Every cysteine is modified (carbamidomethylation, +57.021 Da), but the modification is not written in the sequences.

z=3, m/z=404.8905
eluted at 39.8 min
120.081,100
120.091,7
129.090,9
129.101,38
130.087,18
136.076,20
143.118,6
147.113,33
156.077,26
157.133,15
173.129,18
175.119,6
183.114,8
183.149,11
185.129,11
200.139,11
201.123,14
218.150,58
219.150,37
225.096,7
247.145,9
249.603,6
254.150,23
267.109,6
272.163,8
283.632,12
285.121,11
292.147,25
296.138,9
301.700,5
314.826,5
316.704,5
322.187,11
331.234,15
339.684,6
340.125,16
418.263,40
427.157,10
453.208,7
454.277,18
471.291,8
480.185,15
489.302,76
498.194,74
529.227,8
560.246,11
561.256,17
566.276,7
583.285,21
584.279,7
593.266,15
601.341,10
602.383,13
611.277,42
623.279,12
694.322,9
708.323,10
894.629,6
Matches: {"ASHSDILASIAK": "secure"}
PTMs: none; Molecular formula: C52H89N15O18; Theoretical neutral mass: 1211.6510 Da; Explained intensity: 57%; Residues the ladder does not order: A1-H3, S4-D5
Matched peaks: y1 = 147.113; y2 = 218.150; y3 = 331.234; y4 = 418.263; y5 = 489.302; y6 = 602.383; y6++ = 301.700; b3 = 296.138; b5 = 498.194; b5++ = 249.603; b6 = 611.277; y1-H2O = 129.101; y1-NH3 = 130.087; y2-H2O = 200.139; y2-NH3 = 201.123; y5-H2O = 471.291; b5-H2O = 480.185; b6-H2O = 593.266; a6 = 583.285; int. LA-CO = 157.133; int. LA = 185.129; int. SH = 225.096; int. LAS-H2O = 254.150; int. LAS = 272.163; int. HSD = 340.125; int. SHSD = 427.157; int. HSDI = 453.208

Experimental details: Proteolysis was carried out with trypsin. Analysis was carried out on Q Exactive HF.